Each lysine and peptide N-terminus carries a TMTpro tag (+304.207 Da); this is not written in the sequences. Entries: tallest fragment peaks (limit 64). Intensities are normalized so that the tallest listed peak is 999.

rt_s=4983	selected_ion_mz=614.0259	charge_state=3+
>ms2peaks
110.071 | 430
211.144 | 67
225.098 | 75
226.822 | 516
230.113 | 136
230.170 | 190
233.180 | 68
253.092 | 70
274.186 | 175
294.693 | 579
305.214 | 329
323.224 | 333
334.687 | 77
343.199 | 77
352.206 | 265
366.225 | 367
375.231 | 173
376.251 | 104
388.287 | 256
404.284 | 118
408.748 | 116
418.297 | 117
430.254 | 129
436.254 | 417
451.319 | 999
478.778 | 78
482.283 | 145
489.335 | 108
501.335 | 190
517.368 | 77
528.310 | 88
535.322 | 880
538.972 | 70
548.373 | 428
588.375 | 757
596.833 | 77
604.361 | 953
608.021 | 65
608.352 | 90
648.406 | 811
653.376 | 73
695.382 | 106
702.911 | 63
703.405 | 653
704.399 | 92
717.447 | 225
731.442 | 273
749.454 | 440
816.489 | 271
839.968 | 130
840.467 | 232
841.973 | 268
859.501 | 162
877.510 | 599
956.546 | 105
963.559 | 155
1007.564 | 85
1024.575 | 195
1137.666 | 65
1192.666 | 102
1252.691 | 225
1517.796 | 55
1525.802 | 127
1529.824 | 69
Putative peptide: MVLTQFLDHK [very strong]
Modifications: only the fixed ones
Mass error: -0.8 ppm
Explained intensity: 62%
Bonds covered: 9 of 9
Source protein: ABC transporter, membrane spanning protein (appC, Q6ML29)
Organism: Bdellovibrio bacteriovorus
Measured neutral mass: 1839.056 Da
Peak assignments:
imm H	110.071
int(DH-CO)	225.098
int(TQ)	230.113
int(DH)	253.092
y2^2+	294.693
intact tag	305.214
y3-H2O^2+	343.199
y3^2+	352.206
y4^2+	408.748
b1	436.254
y1	451.319
y5^2+	482.283
b2	535.322
y2	588.375
y7^2+	596.833
precursor-H2O^3+	608.021
precursor-NH3^3+	608.352
b3	648.406
y8^2+	653.376
b9^2+	695.382
y9^2+	702.911
y3	703.405
b4-H2O	731.442
b4	749.454
y4	816.489
b5-H2O	859.501
b5	877.510
y5	963.559
b6	1024.575
b7	1137.666
y7	1192.666
b8	1252.691

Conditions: Species: Bdellovibrio bacteriovorus HD100. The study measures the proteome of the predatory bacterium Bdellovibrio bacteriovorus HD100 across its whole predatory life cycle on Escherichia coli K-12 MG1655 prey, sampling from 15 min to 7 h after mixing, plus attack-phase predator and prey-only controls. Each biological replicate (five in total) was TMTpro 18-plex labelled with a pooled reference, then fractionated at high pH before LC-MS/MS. The sample: strain: HD100 and K-12 MG1655; material: cell pellet; genotype: wild type; medium: Ca/HEPES buffer. Protease: trypsin. Tandem mass spectra were obtained on Orbitrap Fusion Lumos.